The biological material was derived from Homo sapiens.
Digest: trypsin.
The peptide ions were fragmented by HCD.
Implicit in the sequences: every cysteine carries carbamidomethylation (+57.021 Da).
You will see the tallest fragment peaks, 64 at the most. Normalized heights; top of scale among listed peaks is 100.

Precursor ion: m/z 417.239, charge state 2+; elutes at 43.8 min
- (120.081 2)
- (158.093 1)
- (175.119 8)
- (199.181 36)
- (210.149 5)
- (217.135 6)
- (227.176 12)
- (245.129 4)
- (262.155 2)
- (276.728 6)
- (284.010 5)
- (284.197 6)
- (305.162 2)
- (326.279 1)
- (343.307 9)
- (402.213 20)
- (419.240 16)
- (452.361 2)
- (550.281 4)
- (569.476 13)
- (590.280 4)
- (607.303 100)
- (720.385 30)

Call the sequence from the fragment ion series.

With a charge of 2+, the precursor at m/z 417.239 amounts to 832.463 Da as a neutral molecule.

For the y series, read from the C-terminus and start from water plus a proton (19.018):
y1 175.119: +156.101 = R
y3 419.240: +244.121 = maybe F + P, or L/I + M; order not shown
y4 550.281: +131.041 = M
y5 607.303: +57.022 = G
y6 720.385: +113.082 = L/I
Last y ion to whole peptide (MH+): 113.09 = L/I

b fragments, read from the N-terminus, starting with one proton (1.007):
b2 227.176: +226.169 = a gap consistent with L/I + L/I
b3 284.197: +57.021 = G

What the steps support is LLGM<244.121>R; they leave the rest open. L stands for leucine or isoleucine, which have the same mass.

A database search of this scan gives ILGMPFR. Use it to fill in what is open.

244.121 Da is PF, whose residues add up to 244.121.
Its calculated mass is 832.463 Da, and the precursor gives 832.463.

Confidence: very high, 99%
Fragment annotation:
ion	m/z
Imm-F	120.081
y1-NH3	158.093
y1	175.119
a2	199.181
int. PF-CO	217.135
b2	227.176
int. PF	245.129
b3	284.197
y2-NH3	305.162
y3-NH3	402.213
y3	419.240
y4	550.281
y5-NH3	590.280
y5	607.303
y6	720.385